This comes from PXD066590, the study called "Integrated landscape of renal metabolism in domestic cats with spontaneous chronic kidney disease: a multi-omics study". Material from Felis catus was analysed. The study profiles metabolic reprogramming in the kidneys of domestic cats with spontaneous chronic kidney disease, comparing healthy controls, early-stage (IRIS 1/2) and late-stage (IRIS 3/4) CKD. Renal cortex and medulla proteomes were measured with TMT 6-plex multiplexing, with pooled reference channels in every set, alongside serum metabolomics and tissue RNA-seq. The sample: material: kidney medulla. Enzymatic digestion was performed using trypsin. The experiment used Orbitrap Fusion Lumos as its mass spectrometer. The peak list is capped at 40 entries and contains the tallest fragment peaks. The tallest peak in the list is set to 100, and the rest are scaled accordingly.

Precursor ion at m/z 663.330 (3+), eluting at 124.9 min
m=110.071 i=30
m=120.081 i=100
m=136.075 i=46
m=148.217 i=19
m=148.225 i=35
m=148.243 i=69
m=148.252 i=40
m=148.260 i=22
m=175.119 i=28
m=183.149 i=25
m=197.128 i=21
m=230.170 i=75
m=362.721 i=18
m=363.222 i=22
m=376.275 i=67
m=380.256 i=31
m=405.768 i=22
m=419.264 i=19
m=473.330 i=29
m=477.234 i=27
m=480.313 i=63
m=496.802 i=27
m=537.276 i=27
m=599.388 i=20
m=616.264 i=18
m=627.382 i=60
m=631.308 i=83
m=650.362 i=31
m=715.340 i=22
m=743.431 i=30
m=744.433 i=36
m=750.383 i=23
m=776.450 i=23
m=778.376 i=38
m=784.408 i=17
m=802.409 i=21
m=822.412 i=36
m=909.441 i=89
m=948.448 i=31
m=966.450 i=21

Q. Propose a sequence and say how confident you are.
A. (+229.16)-C(+57.02)SPGFTSLSGDIFTNR
Probability: 0.99

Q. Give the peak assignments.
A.
120.081	imm(F)
175.119	y1
230.170	whole tag
477.234	b2
537.276	y4
631.308	b4
650.362	y5
750.383	a5
778.376	b5
822.412	y7
909.441	y8
948.448	b7-H2O
966.450	b7

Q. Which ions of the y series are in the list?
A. y1, y4, y5, y7 and y8.